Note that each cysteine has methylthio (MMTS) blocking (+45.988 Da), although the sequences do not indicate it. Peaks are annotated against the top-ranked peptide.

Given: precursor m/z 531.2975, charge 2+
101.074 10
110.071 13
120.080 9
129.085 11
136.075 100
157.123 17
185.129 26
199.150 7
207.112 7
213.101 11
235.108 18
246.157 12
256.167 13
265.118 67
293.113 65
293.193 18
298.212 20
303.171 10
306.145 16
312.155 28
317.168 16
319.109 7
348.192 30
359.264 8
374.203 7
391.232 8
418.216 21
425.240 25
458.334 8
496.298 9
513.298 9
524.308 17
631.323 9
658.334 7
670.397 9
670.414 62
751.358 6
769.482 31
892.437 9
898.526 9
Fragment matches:
  359.264 y3 +LVK
  458.334 y4 +V
  670.414 y6 +PD
  769.482 y7 +V
  898.526 y8 +E
  293.113 b2 +YE
  265.118 a2
  312.155 internal VPD
  425.240 internal PDVL
  524.308 internal PDVLV
  136.075 immonium Y
Leading candidate: YEVPDVLVK
Assignment confidence: 99%
Calculated monoisotopic mass: 1060.5805 Da
Cleavages seen: 5 of 8
From protein: Neutral alpha-glucosidase AB (GANAB, A0AAD8CQL2)
Residues the ladder does not order: P4-D5, L7-K9

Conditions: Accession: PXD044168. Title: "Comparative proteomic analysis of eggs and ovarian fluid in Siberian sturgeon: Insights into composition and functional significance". The specimen is from Acipenser baerii. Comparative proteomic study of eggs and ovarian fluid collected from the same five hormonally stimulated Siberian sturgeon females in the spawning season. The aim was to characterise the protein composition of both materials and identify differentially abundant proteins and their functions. The proteins underwent trypsin digestion. Acquisition was done on Orbitrap Exploris 480.